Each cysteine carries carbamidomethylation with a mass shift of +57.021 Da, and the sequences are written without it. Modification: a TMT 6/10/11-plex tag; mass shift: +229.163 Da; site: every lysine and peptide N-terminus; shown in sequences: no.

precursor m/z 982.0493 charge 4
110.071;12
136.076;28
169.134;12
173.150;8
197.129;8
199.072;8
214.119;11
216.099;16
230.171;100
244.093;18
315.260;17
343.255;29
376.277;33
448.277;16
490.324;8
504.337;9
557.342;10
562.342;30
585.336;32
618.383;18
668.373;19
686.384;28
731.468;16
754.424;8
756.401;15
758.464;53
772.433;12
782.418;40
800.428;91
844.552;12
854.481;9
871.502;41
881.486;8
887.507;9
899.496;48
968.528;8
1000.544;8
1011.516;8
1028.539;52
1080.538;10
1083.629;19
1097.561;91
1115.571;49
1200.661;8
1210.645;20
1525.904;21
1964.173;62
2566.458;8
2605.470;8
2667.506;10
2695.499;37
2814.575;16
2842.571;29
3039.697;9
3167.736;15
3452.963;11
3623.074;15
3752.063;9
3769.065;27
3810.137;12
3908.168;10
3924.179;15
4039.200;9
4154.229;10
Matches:
#1 IFQILYANEGESKKEQEFPVEPVGEK (0.90)
PTMs: only the fixed ones
Elemental formula: C169[13C]16H290N36[15N]4O52
Monoisotopic mass: 3924.1696 Da
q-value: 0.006
Source protein: Rho-associated protein kinase 2 (ROCK2, O75116)
Position in protein: 1227-1252
Measured neutral mass: 3924.168 Da
Residues whose order the peaks leave open: Y6-Q16, P19-V20, P22-V23, G24-E25
Ions assigned:
136.076 imm(Y)
230.171 tag ion
315.260 a1
343.255 b1
376.277 y1
490.324 b2
562.342 y3
618.383 b3
731.468 b4
758.464 y5
844.552 b5
887.507 y6
1083.629 y8
2566.458 b16
2667.506 a17
2695.499 b17
2814.575 a18
2842.571 b18
3167.736 b21

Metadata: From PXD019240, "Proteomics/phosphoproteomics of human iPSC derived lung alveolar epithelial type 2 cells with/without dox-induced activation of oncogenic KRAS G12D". Derived from Homo sapiens. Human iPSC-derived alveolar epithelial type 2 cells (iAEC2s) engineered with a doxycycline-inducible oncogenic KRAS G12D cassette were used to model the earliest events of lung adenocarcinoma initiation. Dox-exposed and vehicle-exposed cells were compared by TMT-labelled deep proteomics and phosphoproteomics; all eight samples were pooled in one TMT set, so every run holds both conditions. Experimental condition: strain: iPSC line with NKX2-1 GFP and SFTPC tdTomato reporters; material: iPSC-derived alveolar epithelial type 2 cells; genotype: doxycycline-inducible KRAS G12D in AAVS1; extract: whole proteome; tmt mix: doxycycline vs vehicle. The digestion used trypsin. The experiment used Q Exactive HF-X as its mass spectrometer. Peaks come from MaxQuant's processed lists, in which most multiply charged fragments are given as 1+.